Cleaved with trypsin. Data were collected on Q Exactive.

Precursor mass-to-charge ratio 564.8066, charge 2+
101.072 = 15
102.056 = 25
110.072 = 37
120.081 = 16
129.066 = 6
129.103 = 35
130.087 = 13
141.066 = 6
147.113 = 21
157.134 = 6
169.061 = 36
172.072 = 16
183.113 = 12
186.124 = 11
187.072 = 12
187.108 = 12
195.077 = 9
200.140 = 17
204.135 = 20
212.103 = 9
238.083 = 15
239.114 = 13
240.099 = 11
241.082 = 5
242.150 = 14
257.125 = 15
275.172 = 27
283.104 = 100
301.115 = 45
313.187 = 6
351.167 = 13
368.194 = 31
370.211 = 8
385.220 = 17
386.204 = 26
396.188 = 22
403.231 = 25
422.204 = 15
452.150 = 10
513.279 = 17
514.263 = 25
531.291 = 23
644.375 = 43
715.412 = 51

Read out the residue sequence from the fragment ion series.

The precursor has m/z 564.8066 and charge 2+, which gives a neutral mass of 1127.599 Da.

With water plus a proton (19.018) as the starting point, the y ladder from the C-terminus reads:
y1 147.113: +128.095 = K
y2 204.135: +57.022 = G
y3 275.172: +71.037 = A
y4 403.231: +128.059 = Q
y5 531.291: +128.060 = Q
y6 644.375: +113.084 = L/I
y7 715.412: +71.037 = A
MH+ exceeds the last y ion by 413.19, corresponding to an unresolved gap

Reading from the N-terminal end, the b series starts at a proton (1.007):
b? 187.072: +186.065 = a gap that may be W, or A + D, or E + G (this step gives no order)
b? 301.115: +114.043 = N

Given the precursor mass, the b ion at 301.115 and the y ion at 715.412 break bonds that are 113.09 apart: L/I

These steps get as far as <186.065>NLALQQAGK, leaving the gaps open. L = Leu or Ile.

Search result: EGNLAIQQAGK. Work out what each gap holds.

Gap 186.065 -> EG (186.064)
Whole peptide: calculated 1127.593 Da, measured 1127.599.

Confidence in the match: 99%
Ions assigned:
- 101.07: immonium Q
- 102.06: a1
- 129.07: AG internal
- 129.10: y1-H2O
- 130.09: y1-NH3
- 147.11: y1
- 169.06: b2-H2O
- 172.07: GN internal
- 186.12: y2-H2O
- 187.07: b2
- 187.11: y2-NH3
- 204.14: y2
- 242.15: IQ internal
- 257.13: QQ internal
- 275.17: y3
- 283.10: b3-H2O
- 301.12: b3
- 313.19: AIQ internal
- 370.21: IQQ internal
- 385.22: y4-H2O
- 386.20: y4-NH3
- 396.19: b4-H2O
- 403.23: y4
- 514.26: y5-NH3
- 531.29: y5
- 644.38: y6
- 715.41: y7